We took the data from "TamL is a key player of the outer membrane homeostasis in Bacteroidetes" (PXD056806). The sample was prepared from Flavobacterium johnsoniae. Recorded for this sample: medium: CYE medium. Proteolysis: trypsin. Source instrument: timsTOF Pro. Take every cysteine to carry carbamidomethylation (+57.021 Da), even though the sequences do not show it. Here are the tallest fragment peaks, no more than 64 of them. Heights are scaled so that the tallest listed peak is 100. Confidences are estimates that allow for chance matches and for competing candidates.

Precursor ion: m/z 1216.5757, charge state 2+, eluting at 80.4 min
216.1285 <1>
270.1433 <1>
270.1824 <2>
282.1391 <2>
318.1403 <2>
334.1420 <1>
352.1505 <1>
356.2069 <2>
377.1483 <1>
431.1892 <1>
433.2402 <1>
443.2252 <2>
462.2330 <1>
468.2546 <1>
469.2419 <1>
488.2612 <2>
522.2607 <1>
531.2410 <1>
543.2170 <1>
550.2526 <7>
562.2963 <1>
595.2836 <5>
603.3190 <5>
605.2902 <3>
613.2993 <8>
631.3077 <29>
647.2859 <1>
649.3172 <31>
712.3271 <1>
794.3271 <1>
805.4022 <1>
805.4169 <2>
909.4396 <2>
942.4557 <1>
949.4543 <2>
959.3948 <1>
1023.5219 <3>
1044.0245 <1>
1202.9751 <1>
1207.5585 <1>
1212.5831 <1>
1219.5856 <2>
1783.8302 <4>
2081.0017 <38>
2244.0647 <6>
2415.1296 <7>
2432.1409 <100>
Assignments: b3-H2O (334.1420), b3 (352.1505), b4-H2O (431.1892), y3 (462.2330), b5 (550.2526), b6-H2O (631.3077), b6 (649.3172), y6 (805.4022), b8 (909.4396), y8 (1023.5219), precursor-H2O++ (1207.5585), y14 (1783.8302), y17 (2081.0017), y18 (2244.0647), precursor (2432.1409)
Peptide: TSYPTVPYWNEAAFTIEEWK
Chance of being right: 90%
Mods: none
Chemical formula: C116H158N24O34
Error: -0.2 ppm
Matched intensity: 77%
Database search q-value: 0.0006
Protein match: Coproporphyrinogen-III oxidase (SAMN05444388_105287, A0A1M5PB90)
Protein's organism: Flavobacterium johnsoniae
Measured neutral mass: 2431.137 Da